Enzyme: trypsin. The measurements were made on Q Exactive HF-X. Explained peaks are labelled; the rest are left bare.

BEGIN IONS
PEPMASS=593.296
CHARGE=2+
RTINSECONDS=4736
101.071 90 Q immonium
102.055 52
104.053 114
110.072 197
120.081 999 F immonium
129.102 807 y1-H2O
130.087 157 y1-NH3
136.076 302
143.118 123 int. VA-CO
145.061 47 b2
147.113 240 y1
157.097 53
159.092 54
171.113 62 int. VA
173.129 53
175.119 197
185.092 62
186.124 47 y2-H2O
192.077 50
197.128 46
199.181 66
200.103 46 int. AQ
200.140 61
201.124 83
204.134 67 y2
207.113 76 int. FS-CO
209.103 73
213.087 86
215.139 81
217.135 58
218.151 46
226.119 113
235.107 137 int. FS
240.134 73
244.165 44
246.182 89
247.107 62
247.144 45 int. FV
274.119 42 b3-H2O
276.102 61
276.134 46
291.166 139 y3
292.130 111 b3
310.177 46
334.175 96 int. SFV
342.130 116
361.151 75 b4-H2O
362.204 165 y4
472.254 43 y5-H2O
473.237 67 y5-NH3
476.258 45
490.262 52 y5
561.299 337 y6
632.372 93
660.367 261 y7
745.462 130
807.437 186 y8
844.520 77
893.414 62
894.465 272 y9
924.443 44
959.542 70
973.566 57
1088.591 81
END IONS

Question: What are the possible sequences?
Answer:
- SGFSFVAQASGK (prob. 99%)